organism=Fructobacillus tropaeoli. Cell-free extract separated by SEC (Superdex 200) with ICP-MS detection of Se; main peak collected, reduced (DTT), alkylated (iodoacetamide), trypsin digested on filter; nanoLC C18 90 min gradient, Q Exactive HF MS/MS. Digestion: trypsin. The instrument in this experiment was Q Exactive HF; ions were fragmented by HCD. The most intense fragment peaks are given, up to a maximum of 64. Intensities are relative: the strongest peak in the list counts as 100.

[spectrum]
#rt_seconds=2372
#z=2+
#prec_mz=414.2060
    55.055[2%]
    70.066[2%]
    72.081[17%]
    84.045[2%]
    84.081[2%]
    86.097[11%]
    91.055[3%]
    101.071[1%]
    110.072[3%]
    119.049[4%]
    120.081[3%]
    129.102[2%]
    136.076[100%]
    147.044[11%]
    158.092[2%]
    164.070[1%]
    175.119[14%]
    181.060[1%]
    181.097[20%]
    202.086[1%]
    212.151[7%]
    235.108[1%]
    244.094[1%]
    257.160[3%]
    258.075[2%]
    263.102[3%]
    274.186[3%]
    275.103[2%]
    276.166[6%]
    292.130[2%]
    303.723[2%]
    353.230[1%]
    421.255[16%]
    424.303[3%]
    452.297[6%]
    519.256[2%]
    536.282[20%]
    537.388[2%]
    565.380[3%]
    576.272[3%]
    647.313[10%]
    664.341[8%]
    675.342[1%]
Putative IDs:
1. YVGAFDR	leaning, 70%
2. something else	doubtful, 30%
Peak assignments: 136.076 immonium Y, 72.081 immonium V, 175.119 y1, 647.313 y6-NH3, 664.341 y6, 263.102 int(FD), 120.081 immonium F, 158.092 y1-NH3, 235.108 int(FD-CO)
Looks chimeric with: RPVVIVGQDTR [z=3] - 276.166 y2, 353.230 b3, 452.297 b4, 565.380 b5, 576.272 y5, 675.342 y6